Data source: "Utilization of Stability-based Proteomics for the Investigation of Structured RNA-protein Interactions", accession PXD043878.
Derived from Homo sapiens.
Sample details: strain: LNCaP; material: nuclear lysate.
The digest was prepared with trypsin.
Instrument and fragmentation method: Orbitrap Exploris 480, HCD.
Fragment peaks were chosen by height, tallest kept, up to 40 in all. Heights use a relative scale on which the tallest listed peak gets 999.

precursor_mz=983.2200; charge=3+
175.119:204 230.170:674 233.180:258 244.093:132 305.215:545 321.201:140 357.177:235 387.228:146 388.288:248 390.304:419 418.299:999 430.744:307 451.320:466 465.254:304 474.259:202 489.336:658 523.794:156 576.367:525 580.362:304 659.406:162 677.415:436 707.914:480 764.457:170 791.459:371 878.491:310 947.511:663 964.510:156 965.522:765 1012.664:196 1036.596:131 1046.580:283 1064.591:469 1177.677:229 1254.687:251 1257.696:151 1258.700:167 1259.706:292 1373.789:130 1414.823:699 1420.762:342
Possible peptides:
1. [TMTpro]-LASTNSSVLGADLPSSMK[TMTpro]EK[TMTpro]	very high, 99%
Bonds covered: 14 of 19
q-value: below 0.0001
Species: Homo sapiens
Matched peaks: 451.320 = y1, 580.362 = y2, 1012.664 = y3, 1414.823 = y7, 707.914 = y7++, 764.457 = y8++, 418.299 = b1, 489.336 = b2, 576.367 = b3, 677.415 = b4, 791.459 = b5, 878.491 = b6, 965.522 = b7, 1064.591 = b8, 1177.677 = b9, 1420.762 = b12, 659.406 = b4-H2O, 947.511 = b7-H2O, 1046.580 = b8-H2O, 390.304 = a1, 1036.596 = a8, 244.093 = GAD internal, 357.177 = LGAD internal, 964.510 = PSSMK[TMTpro]E internal, 305.215 = cleaved tag